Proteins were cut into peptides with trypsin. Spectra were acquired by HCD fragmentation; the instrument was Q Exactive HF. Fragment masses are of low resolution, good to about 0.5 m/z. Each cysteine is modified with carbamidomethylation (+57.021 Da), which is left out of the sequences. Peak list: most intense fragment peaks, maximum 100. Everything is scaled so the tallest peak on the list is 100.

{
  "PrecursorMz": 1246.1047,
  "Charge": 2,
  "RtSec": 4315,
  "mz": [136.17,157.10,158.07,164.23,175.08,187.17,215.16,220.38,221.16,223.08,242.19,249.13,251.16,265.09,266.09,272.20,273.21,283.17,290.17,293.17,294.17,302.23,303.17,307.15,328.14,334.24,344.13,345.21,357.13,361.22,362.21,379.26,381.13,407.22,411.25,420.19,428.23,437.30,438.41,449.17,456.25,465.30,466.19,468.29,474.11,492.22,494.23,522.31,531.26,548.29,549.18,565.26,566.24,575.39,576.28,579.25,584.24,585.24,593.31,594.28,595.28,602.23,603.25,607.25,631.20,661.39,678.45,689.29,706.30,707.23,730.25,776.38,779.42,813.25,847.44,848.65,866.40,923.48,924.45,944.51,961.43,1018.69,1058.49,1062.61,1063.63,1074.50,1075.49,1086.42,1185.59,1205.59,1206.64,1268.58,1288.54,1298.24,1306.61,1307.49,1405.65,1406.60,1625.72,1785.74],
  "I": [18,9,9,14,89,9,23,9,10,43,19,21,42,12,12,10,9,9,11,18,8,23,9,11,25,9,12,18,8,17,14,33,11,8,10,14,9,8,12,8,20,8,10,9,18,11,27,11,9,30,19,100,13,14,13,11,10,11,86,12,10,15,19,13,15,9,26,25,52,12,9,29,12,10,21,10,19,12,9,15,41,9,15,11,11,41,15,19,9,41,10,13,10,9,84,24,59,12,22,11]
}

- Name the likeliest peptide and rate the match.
  VDLQHLCGYVTMLNASSQLADR
Reliability: 99%

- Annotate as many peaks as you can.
  y(1)	175.08
y(2)	290.17
y(3)	361.22
y(4)	474.11
y(5)	602.23
y(7)	776.38
y(8)	847.44
y(9)	961.43
y(10)	1074.50
y(11)	1205.59
y(11)^2	603.25
y(12)	1306.61
y(13)	1405.65
y(15)	1625.72
y(16)	1785.74
y(18)^2	1018.69
b(2)	215.16
b(3)	328.14
b(4)	456.25
b(5)	593.31
b(6)	706.30
b(7)	866.40
b(8)	923.48
b(9)	1086.42
b(10)	1185.59
y(1)-H2O	157.10
y(3)-NH3	344.13
y(5)-H2O	584.24
y(5)-NH3	585.24
b(11)-H2O	1268.58
a(2)	187.17
a(4)	428.23
a(5)	565.26
a(6)	678.45
a(9)	1058.49
y(6) or b(6)-NH3	689.29
immonium Y	136.17
b(5) M+1	594.28
b(6) M+1	707.23
y(10) M+1	1075.49
y(11) M+1	1206.64
y(12) M+1	1307.49
y(13) M+1	1406.60

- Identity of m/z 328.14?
  Peak m/z 328.14 -> b(3): the first 3 residues (VDL), charge 1+.

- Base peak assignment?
  The peak at m/z 565.26 is a(5): the first 5 residues (VDLQH), charge 1+, minus CO.

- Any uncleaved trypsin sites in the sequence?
  Count: 0.